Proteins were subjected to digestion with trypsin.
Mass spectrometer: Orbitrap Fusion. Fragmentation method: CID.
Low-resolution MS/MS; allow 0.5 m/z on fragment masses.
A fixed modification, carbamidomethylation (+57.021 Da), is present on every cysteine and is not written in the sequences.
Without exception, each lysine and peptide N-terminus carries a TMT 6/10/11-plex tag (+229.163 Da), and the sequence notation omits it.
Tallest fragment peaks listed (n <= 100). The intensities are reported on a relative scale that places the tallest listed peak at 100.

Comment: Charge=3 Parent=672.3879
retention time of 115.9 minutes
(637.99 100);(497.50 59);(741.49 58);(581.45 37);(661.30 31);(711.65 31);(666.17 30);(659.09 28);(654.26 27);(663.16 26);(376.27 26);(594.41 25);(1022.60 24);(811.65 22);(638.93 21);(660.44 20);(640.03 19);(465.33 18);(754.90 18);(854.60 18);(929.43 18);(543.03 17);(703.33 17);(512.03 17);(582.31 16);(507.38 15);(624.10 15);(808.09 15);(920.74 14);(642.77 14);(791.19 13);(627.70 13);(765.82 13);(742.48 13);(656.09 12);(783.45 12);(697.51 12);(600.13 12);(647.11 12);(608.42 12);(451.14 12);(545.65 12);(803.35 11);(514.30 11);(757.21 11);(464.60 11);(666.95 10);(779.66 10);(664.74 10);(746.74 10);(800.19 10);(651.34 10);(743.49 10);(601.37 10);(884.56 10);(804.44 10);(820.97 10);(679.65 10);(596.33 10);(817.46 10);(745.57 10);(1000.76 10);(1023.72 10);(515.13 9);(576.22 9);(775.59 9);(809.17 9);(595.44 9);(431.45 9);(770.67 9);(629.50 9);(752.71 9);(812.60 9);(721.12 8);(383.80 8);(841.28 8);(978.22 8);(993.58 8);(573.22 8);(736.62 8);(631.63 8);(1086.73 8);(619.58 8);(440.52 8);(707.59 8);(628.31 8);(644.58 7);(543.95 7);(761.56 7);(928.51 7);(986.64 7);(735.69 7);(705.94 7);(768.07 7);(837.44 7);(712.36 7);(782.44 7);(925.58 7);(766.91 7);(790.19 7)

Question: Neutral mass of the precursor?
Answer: In daltons, 2014.142, from (m/z − 1.00728) × 3.

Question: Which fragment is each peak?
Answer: {"y1": 376.27, "b6^2+": 383.80, "b7^2+": 440.52, "b8^2+": 497.50, "y2": 507.38, "y7^2+": 512.03, "b10^2+": 581.45, "y3": 594.41, "y3 isotope": 595.44, "b4": 608.42, "b11^2+": 637.99, "b12^2+": 711.65, "y4": 741.49, "y4 isotope": 742.48, "y5-NH3": 837.44, "y5": 854.60, "y6": 925.58, "b8": 993.58, "y7": 1022.60, "y7 isotope": 1023.72}

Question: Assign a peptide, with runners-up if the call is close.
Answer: VAAHASLNPALFSMK
Match confidence: almost certain, 99%

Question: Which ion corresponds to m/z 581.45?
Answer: The peak at m/z 581.45 is the ion b10^2+, which here means the first 10 residues (VAAHASLNPA), charge 2+.

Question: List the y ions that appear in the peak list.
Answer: y1, y2, y3, y4, y5, y6 and y7.